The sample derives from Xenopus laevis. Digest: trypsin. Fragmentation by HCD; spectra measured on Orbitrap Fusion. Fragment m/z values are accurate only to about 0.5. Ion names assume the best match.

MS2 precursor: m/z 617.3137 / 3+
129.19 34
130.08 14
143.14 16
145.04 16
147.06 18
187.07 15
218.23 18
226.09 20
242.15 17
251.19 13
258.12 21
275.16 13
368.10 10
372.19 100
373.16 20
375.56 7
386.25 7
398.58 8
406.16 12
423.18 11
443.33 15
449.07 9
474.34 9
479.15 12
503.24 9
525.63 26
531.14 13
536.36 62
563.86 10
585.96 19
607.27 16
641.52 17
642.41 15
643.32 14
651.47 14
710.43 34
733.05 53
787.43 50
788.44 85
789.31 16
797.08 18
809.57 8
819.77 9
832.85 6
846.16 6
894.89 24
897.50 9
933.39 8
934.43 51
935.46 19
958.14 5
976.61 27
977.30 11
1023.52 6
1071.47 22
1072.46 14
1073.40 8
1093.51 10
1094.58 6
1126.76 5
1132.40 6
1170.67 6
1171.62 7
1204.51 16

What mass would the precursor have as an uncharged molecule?
Take the m/z, subtract 1.00728, multiply what remains by 3, and you get 1848.919 Da.

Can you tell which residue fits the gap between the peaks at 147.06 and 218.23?
The spacing comes out at 71.17. That corresponds to alanine (A), residue mass 71.04.

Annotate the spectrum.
{"y1": 147.06, "y2": 218.23, "y3": 275.16, "y4": 372.19, "y5": 443.33, "y7": 643.32, "y9": 787.43, "y10": 934.43, "y11": 1071.47, "y11²⁺": 536.36, "y12": 1170.67, "y12²⁺": 585.96, "y13²⁺": 651.47, "y14²⁺": 733.05, "y15²⁺": 797.08, "b2": 145.04, "b3": 258.12, "b4": 386.25, "b15²⁺": 788.44, "b4-H2O": 368.10, "b5-H2O": 531.14, "y4 13C": 373.16, "y10 13C": 935.46, "y11 13C": 1072.46}

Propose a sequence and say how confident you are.
- SGLQYMVHFGSSLAPGAK (0.99)

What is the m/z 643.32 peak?
m/z 643.32 corresponds to y7, i.e. the last 7 residues (SLAPGAK), charge 1+.

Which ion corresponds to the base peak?
You are looking at y4 at m/z 372.19, which corresponds to the last 4 residues (PGAK), charge 1+.